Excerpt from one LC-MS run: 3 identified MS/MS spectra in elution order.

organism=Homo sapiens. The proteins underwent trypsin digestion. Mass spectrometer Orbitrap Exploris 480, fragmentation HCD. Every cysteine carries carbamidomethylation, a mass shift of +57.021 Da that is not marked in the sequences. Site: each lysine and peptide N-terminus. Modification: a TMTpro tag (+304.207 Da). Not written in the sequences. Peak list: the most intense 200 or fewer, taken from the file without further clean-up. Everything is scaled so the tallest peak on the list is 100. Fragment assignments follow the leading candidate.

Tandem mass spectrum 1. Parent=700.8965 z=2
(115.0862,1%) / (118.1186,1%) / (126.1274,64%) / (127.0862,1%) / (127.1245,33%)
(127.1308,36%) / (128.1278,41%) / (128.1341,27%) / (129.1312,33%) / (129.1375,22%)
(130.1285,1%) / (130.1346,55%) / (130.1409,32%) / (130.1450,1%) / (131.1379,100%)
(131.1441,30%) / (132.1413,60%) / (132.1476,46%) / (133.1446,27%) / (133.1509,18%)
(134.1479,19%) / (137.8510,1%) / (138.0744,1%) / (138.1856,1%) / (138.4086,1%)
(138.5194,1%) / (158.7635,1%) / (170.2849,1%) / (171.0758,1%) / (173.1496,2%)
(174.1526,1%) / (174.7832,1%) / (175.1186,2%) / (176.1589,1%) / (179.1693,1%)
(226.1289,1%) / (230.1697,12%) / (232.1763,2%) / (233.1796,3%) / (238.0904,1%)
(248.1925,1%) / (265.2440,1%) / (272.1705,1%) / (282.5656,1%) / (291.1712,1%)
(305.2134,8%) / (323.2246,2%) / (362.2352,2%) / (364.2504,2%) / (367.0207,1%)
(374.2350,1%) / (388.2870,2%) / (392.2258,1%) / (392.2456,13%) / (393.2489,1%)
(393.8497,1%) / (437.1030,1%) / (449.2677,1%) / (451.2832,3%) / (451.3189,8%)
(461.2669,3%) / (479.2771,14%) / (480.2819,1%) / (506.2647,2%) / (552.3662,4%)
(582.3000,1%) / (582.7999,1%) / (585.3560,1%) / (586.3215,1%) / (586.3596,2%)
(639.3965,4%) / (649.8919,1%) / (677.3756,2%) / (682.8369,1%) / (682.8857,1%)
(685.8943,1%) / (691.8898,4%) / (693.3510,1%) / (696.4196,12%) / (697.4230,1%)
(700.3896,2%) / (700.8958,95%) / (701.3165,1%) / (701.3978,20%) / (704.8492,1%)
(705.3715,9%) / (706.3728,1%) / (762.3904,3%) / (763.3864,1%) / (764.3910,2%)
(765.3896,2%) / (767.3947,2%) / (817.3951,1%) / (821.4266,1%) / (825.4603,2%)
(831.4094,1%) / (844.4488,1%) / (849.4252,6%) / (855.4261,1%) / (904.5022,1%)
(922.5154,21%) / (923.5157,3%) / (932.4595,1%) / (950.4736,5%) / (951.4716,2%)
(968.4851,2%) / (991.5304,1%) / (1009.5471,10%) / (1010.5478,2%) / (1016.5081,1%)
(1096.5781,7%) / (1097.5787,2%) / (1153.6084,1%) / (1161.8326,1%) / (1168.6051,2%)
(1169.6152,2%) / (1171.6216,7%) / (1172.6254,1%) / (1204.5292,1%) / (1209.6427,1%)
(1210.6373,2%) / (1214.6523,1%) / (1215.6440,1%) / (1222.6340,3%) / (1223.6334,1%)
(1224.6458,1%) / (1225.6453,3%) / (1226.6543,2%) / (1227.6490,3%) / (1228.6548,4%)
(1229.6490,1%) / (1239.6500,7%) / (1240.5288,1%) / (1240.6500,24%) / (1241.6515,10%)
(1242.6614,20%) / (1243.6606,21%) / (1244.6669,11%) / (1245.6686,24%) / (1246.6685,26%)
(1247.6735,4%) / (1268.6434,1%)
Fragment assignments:
131.1379 tag reporter
700.8958 parent^2+
126.1274 tag reporter
132.1413 tag reporter
130.1346 tag reporter
132.1476 tag reporter
128.1278 tag reporter
127.1308 tag reporter
129.1312 tag reporter
127.1245 tag reporter
130.1409 tag reporter
131.1441 tag reporter
133.1446 tag reporter
128.1341 tag reporter
129.1375 tag reporter
922.5154 y6
701.3978 parent^2+ 13C
134.1479 tag reporter
133.1509 tag reporter
479.2771 b2
392.2456 b1
696.4196 y4
1009.5471 y7
705.3715 b4
451.3189 y1
305.2134 cleaved tag
849.4252 b6
950.4736 b7
552.3662 y2
639.3965 y3
691.8898 parent-18^2+
451.2832 a2
461.2669 b2-18
762.3904 b5
923.5157 y6 13C
951.4716 b7 13C
1010.5478 y7 13C
825.4603 y5
364.2504 a1
677.3756 a4
932.4595 b7-18
821.4266 a6
130.1450 tag reporter
904.5022 y6-18
697.4230 y4 13C
130.1285 tag reporter
706.3728 b4 13C
991.5304 y7-18
480.2819 b2 13C
831.4094 b6-18
393.2489 b1 13C
Proposed peptide: SSPEGSTK
Confidence: very strong
Other contenders: none
PTMs: only the fixed ones | Residues whose order the peaks leave open: none

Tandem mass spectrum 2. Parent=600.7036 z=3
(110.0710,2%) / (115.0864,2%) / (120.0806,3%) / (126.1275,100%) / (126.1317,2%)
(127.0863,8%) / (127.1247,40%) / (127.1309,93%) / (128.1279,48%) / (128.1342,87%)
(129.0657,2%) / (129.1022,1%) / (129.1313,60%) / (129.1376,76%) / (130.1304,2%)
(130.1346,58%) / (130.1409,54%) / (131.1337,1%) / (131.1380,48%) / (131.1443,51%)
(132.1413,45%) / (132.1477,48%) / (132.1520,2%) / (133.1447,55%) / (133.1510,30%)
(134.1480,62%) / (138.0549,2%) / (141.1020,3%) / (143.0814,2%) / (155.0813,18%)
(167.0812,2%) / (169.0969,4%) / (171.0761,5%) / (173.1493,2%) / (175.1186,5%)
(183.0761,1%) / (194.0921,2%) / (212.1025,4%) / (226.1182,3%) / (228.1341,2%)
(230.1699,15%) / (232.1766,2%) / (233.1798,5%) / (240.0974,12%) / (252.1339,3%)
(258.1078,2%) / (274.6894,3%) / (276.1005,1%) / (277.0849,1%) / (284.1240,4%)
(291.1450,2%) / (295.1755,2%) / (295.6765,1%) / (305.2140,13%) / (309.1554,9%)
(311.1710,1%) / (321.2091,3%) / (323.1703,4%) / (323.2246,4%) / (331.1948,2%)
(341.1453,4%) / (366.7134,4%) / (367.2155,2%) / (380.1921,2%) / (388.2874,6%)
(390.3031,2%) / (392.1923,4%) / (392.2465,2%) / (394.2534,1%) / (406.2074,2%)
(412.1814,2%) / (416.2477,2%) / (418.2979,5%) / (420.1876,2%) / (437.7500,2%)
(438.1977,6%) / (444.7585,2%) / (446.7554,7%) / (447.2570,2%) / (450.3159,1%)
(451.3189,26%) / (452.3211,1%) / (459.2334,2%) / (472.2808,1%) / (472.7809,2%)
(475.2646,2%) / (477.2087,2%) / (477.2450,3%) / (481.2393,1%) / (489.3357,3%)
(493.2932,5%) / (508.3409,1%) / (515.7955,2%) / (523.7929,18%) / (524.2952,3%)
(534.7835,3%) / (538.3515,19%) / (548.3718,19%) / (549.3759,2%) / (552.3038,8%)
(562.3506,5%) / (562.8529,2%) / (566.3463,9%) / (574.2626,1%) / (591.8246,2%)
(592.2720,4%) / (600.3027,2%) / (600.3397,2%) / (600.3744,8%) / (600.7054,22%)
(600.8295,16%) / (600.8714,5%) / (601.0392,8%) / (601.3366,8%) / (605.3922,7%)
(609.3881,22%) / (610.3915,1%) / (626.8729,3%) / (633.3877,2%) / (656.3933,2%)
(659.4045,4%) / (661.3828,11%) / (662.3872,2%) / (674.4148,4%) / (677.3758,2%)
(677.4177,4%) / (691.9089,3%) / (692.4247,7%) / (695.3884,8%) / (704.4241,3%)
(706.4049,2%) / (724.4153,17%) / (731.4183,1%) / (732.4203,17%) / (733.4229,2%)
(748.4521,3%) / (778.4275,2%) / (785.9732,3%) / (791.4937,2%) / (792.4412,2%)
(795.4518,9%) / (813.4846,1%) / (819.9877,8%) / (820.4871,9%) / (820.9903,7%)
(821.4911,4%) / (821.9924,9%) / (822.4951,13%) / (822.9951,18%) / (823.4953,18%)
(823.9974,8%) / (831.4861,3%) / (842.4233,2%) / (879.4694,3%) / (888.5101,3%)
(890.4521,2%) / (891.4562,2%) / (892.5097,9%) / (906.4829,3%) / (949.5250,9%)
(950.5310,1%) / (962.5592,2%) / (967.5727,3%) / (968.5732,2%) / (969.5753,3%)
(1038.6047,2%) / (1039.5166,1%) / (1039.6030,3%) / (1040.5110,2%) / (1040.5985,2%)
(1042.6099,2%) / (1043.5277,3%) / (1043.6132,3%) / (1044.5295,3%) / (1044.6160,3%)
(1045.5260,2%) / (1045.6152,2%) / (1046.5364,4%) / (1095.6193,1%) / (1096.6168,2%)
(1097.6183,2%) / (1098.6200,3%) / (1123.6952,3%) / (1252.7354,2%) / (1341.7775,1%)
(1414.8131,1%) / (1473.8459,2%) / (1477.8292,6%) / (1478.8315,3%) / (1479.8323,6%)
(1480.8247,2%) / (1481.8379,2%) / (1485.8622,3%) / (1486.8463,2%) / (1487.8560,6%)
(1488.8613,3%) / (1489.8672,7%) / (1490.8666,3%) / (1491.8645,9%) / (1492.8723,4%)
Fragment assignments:
126.1275 tag reporter
127.1309 tag reporter
128.1342 tag reporter
129.1376 tag reporter
134.1480 tag reporter
129.1313 tag reporter
130.1346 tag reporter
133.1447 tag reporter
130.1409 tag reporter
131.1443 tag reporter
128.1279 tag reporter
131.1380 tag reporter
132.1477 tag reporter
132.1413 tag reporter
127.1247 tag reporter
133.1510 tag reporter
451.3189 y1
600.7054 parent^3+
548.3718 y2
305.2140 cleaved tag
601.0392 parent^3+ 13C
562.3506 b5^2+
418.2979 b1
677.4177 y3
659.4045 y3-18
879.4694 y5
274.6894 y2^2+
626.8729 b6^2+
1123.6952 b5
691.9089 y7^2+
489.3357 b2
562.8529 b5^2+ 13C
549.3759 y2 13C
792.4412 y4
390.3031 a1
656.3933 y6^2+
130.1304 tag reporter
126.1317 tag reporter
132.1520 tag reporter
1252.7354 b6
452.3211 y1 13C
131.1337 tag reporter
Proposed peptide: LAKSDEPK
Confidence: strong
Other contenders: none
PTMs: only the fixed ones | Residues whose order the peaks leave open: none
Likely interfering peptide: STPAAVGAM[Oxidation]EDK, charge 3, m/z 600.99; its peaks: b2 493.2932, y2 566.3463, b4 661.3828, y3 695.3884, b5 732.4203, b6 831.4861, y4 842.4233, b7 888.5101

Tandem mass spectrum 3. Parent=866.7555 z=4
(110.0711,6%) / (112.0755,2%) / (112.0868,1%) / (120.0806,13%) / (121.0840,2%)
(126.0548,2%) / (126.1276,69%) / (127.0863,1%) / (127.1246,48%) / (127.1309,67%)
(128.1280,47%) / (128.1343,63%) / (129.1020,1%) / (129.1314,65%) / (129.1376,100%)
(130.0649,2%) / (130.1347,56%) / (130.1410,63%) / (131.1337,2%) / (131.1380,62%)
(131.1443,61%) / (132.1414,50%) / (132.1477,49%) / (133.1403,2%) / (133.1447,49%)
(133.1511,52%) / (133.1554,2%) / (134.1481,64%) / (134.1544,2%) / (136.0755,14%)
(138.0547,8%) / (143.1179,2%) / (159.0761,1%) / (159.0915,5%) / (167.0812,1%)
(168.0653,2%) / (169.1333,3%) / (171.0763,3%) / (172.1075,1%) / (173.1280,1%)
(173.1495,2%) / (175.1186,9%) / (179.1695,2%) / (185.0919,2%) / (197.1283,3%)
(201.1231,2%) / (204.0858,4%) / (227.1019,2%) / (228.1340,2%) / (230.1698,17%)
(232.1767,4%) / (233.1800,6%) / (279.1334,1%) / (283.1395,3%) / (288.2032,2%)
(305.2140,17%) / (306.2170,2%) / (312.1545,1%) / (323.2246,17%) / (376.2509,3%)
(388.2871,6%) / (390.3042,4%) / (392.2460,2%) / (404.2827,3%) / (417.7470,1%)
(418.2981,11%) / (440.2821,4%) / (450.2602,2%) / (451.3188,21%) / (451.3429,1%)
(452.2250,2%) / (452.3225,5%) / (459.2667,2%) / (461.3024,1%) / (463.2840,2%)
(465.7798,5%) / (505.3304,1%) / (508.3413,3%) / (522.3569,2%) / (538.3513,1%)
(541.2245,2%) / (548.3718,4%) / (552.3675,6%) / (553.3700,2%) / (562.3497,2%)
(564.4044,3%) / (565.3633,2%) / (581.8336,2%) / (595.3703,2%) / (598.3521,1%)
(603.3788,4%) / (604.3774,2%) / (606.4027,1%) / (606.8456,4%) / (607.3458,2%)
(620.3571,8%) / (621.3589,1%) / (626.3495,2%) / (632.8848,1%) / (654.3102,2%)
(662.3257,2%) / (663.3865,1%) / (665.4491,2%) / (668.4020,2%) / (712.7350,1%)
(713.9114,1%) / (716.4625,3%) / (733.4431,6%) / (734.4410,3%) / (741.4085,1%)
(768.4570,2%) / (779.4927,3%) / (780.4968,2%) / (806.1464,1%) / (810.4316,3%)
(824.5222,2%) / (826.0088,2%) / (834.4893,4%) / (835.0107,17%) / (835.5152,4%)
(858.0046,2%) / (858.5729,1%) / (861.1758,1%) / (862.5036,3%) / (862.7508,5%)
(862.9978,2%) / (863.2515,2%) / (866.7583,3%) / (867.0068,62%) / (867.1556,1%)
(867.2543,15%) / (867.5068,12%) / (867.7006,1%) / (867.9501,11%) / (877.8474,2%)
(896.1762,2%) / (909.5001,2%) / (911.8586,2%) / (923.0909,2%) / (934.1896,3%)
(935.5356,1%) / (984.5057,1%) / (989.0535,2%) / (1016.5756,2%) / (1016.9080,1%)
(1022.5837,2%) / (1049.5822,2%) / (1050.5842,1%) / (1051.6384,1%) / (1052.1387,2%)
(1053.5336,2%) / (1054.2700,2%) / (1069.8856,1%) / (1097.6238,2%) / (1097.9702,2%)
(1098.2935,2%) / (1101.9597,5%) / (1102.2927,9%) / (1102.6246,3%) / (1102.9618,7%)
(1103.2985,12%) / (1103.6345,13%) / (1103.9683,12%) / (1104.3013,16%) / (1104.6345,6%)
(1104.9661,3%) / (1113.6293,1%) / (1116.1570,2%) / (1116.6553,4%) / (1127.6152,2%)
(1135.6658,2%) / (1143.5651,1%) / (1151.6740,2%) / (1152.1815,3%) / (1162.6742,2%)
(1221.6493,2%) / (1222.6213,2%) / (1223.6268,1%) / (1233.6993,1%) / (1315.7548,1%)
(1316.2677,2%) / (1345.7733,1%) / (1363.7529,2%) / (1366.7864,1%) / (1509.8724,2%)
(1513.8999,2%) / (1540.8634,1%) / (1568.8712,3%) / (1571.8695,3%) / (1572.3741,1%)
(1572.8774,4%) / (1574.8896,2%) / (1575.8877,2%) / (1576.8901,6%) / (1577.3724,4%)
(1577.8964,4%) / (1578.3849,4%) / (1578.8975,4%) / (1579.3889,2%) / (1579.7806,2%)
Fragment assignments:
129.1376 tag reporter
126.1276 tag reporter
127.1309 tag reporter
129.1314 tag reporter
134.1481 tag reporter
130.1410 tag reporter
128.1343 tag reporter
131.1380 tag reporter
131.1443 tag reporter
130.1347 tag reporter
133.1511 tag reporter
132.1414 tag reporter
133.1447 tag reporter
132.1477 tag reporter
127.1246 tag reporter
128.1280 tag reporter
451.3188 y1
305.2140 cleaved tag
418.2981 b1
620.3571 b3
552.3675 y2
733.4431 b4
862.7508 parent-17^4+ 13C
452.3225 y1 13C
390.3042 a1
1116.6553 y11^2+ 13C
834.4893 b5
866.7583 parent^4+
1152.1815 y12^2+ 13C
862.5036 parent-17^4+
779.4927 y4
734.4410 b4 13C
1049.5822 b7
862.9978 parent-17^4+ 13C2
780.4968 y4 13C
1151.6740 y12^2+
1116.1570 y11^2+
1162.6742 b8
863.2515 parent-17^4+ 13C3
665.4491 y3
1316.2677 y15^2+ 13C
131.1337 tag reporter
1052.1387 y10^2+ 13C
306.2170 cleaved tag 13C
133.1554 tag reporter
133.1403 tag reporter
553.3700 y2 13C
134.1544 tag reporter
1315.7548 y15^2+
606.4027 y5^2+
1051.6384 y10^2+
1050.5842 b7 13C
621.3589 b3 13C
505.3304 b2
1233.6993 b9
935.5356 b6
Proposed peptide: ISDLTTNLAEEEEKAKNLTK
Confidence: very strong
Other contenders: none
PTMs: only the fixed ones | Residues whose order the peaks leave open: E11-A15